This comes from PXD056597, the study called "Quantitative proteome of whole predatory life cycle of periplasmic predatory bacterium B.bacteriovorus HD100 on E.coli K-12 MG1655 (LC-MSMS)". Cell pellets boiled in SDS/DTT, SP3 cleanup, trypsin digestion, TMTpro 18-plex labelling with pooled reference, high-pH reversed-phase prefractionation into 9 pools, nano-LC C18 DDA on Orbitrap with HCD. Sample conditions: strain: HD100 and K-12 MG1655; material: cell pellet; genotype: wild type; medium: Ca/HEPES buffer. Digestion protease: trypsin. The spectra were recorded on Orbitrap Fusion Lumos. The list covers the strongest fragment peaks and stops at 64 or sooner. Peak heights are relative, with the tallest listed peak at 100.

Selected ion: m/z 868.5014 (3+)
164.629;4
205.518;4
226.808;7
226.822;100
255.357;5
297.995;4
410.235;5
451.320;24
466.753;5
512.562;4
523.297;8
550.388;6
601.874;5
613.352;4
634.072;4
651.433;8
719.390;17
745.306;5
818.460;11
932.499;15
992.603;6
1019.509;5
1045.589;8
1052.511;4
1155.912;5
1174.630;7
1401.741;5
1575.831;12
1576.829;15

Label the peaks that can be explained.
451.320 -> y1, 550.388 -> y2, 601.874 -> y9(2+), 651.433 -> y3, 719.390 -> b4, 818.460 -> b5, 932.499 -> b6, 992.603 -> y7, 1045.589 -> b7, 1174.630 -> b8, 1401.741 -> b10

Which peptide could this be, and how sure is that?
{"[TMTpro]-DGELVNIEVQPLNGGLTVK[TMTpro]": "confident"}

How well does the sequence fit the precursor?
The deviation from the calculated m/z of 868.5015 is -0.1 ppm.

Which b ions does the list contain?
b4, b5, b6, b7, b8 and b10.